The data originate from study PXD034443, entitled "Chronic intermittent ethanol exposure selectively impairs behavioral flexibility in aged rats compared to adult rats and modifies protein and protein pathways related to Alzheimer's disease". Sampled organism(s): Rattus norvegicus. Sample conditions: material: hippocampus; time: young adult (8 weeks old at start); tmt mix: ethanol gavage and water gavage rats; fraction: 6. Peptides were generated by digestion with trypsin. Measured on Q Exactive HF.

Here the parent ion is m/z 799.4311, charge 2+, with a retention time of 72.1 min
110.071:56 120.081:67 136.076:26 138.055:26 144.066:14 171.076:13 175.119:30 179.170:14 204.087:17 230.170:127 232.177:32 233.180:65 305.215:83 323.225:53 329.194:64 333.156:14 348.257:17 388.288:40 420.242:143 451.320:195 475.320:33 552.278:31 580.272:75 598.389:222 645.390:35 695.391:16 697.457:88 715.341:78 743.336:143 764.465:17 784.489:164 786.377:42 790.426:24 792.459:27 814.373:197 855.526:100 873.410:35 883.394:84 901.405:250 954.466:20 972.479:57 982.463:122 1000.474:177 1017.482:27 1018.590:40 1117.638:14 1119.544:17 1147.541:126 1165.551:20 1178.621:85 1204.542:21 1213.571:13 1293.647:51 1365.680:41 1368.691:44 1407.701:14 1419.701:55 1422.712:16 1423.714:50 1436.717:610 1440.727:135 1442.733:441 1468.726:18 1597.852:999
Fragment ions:
ion	m/z
y1+	451.32
y2+	598.39
y3+	697.46
y4+	784.49
y5+	855.53
y6+	1018.59
y7+	1178.62
b1+	420.24
b2+	580.27
b3+	743.34
b4+	814.37
b5+	901.41
b6+	1000.47
b7+	1147.54
b5-H2O+	883.39
b6-H2O+	982.46
a2+	552.28
a3+	715.34
a4+	786.38
a5+	873.41
a6+	972.48
a7+	1119.54
precursor-H2O++	790.43
precursor+	1597.85
Imm-F	120.08
Imm-Y	136.08
cleaved tag	305.22
Best candidate: (tmtpro)-DC(cam)YASVFK(tmtpro) (0.99)
Modifications: a TMTpro tag on the N-terminus, carbamidomethylation on C2 and a TMTpro tag on K8
Molecular formula: C60[13C]14H114N12[15N]4O20S
Mass error: +0.6 ppm
Backbone bonds with an ion: 7 of 7
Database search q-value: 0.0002
Taxon: Rattus norvegicus
Neutral mass: 1596.848 Da